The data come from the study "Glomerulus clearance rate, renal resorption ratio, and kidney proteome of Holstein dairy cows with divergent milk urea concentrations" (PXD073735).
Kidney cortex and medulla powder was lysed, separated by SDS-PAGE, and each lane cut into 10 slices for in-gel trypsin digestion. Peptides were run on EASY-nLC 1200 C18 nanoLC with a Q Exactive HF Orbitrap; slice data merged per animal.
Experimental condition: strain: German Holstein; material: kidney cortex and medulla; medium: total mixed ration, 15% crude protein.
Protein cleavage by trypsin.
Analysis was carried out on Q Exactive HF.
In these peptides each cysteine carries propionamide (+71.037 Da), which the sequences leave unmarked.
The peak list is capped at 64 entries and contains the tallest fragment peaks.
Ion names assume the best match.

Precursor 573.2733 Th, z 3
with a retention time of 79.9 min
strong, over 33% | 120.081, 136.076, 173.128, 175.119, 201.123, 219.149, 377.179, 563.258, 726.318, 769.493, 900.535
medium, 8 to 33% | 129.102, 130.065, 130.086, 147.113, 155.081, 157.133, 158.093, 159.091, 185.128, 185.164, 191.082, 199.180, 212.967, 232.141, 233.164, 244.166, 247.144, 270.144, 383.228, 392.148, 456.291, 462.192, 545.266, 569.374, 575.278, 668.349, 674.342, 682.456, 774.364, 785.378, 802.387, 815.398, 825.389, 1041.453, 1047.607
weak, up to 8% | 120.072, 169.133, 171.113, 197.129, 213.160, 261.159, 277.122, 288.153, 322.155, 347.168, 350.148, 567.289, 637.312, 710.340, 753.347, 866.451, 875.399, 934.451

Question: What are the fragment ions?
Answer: [(173.128, "a2"), (120.081, "Imm-F"), (726.318, "y5"), (136.076, "Imm-Y"), (175.119, "y1"), (201.123, "b2"), (563.258, "y4"), (377.179, "y3"), (159.091, "Imm-W"), (774.364, "b7-H2O"), (825.389, "y6"), (270.144, "b3-H2O"), (1041.453, "y8"), (383.228, "b4-H2O"), (158.093, "y1-NH3"), (233.164, "int LF-CO"), (392.148, "int FED"), (322.155, "int YW-CO"), (288.153, "b3"), (261.159, "int LF"), (875.399, "b8-H2O"), (350.148, "int YW")]

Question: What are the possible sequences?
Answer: SISLFEDTVYWSDR
Certainty: 0.99

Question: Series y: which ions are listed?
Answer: y1, y3, y4, y5, y6 and y8.